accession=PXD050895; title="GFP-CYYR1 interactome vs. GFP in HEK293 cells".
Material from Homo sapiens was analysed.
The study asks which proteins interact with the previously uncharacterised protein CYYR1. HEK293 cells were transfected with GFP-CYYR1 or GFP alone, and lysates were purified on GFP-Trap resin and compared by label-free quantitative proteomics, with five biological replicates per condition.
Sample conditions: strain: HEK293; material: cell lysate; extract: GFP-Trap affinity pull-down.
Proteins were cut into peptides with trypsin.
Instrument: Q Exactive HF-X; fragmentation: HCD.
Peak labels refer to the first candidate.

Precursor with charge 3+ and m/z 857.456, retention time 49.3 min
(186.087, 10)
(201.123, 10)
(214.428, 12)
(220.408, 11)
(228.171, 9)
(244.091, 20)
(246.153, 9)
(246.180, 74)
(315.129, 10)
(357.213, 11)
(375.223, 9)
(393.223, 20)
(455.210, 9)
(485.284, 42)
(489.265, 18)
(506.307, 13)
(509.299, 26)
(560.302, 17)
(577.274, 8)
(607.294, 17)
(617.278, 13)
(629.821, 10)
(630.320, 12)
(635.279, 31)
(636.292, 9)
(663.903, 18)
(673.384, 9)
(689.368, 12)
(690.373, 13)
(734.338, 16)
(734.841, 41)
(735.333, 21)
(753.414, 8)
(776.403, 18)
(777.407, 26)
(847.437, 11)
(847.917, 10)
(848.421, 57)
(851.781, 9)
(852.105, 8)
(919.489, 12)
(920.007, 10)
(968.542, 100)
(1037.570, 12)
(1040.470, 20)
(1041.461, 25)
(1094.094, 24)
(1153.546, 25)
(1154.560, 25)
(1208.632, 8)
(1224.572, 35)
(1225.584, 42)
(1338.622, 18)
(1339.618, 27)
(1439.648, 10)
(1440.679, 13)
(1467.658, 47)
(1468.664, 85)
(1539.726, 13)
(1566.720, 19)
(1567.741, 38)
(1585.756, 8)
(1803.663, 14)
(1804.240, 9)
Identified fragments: y9²⁺ 509.299; y12²⁺ +PVL 663.903; y18²⁺ 920.007; y19²⁺ +P 968.542; y22²⁺ +GGH 1094.094; y25²⁺ +SAA 1208.632; b8 635.279; b17 1440.679; b8-H2O 617.278; a8 607.294; prec-NH3³⁺ 851.781
Peptide call: GPSAAGGHPGPAASEPVLPPLPGPQRR, 90%
Formula: C113H180N36O33
Matched intensity: 20%
Bonds covered: 7 of 26
Species: Homo sapiens